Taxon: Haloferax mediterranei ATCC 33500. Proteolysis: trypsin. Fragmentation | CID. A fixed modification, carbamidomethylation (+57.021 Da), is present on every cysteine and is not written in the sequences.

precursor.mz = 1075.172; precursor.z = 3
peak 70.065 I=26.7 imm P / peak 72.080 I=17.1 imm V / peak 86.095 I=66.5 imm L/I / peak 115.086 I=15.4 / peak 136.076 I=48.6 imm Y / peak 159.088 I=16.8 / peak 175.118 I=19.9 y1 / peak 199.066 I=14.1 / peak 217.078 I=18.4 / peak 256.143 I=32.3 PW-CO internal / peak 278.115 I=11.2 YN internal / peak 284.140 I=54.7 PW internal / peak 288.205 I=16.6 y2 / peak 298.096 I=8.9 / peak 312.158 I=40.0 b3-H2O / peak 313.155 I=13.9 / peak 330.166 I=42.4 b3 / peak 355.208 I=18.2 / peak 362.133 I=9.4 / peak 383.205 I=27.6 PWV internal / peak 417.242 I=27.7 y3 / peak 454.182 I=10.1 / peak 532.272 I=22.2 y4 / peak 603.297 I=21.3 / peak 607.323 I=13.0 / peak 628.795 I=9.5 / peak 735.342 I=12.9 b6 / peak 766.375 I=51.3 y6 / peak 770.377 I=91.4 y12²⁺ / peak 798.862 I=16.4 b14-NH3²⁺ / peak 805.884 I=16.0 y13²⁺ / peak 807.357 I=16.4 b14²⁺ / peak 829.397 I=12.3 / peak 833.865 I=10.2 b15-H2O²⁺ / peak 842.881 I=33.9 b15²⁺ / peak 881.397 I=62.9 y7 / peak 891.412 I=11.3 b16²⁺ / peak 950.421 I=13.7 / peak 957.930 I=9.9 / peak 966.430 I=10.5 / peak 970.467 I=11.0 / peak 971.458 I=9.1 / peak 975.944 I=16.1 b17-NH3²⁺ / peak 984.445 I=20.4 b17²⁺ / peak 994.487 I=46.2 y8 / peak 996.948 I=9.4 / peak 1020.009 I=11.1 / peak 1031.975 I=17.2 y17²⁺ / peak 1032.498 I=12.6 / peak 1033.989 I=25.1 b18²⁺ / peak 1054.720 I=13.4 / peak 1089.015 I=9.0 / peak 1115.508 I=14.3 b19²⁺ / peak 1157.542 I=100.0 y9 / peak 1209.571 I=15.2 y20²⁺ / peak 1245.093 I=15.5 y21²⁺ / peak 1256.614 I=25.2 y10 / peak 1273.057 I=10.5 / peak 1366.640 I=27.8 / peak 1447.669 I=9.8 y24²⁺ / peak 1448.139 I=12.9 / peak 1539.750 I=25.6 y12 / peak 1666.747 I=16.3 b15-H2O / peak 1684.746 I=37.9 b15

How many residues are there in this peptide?
27 residues long.

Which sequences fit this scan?
ESLYNQANQIAHDEAPWVYLDYADELR (high, 99%)

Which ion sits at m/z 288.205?
Ion y2 is the peak at m/z 288.205: the last 2 residues (LR), charge 1+.